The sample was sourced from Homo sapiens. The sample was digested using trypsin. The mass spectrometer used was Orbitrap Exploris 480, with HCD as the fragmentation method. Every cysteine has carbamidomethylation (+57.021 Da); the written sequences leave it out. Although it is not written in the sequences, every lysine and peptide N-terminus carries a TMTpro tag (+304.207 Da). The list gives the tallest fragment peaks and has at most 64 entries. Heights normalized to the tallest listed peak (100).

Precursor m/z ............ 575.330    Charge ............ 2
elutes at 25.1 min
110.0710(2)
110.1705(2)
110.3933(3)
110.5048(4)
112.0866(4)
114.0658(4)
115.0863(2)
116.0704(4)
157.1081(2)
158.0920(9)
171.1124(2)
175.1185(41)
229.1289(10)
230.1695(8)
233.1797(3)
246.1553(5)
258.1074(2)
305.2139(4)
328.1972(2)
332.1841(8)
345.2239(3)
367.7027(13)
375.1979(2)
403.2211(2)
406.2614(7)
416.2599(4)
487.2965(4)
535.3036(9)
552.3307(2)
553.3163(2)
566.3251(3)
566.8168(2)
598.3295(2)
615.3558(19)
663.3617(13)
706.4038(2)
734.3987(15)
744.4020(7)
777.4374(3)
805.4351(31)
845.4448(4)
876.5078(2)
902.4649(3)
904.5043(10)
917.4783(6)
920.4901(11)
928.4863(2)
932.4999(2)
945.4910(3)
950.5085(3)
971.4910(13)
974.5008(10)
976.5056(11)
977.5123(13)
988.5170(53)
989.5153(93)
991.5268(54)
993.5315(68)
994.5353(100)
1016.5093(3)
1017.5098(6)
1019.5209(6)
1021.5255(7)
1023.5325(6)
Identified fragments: imm(R-17) at 112.0866; y1-18 at 157.1081; y1-17 at 158.0920; y1 at 175.1185; y2-17 at 229.1289; y2 at 246.1553; cleaved tag at 305.2139; y3-17 at 328.1972; y3 at 345.2239; b1 at 406.2614; y4 at 416.2599; y5 at 487.2965; b2 at 535.3036; prec-18^2 at 566.3251; prec-17^2 at 566.8168; y6-17 at 598.3295; y6 at 615.3558; b3 at 663.3617; a4 at 706.4038; b4 at 734.3987; y7 at 744.4020; a5 at 777.4374; b5 at 805.4351; a6 at 876.5078; b6 at 904.5043
Shortlist:
1. TEQAAVAR - 0.99
Modified residues: only the fixed ones
Molecular formula: C42[13C]7H85N13[15N]2O16
Calculated monoisotopic mass: 1148.6474 Da
From protein: Coagulation factor XII (F12, P00748)
Organism: Homo sapiens
Precursor neutral mass: 1148.645 Da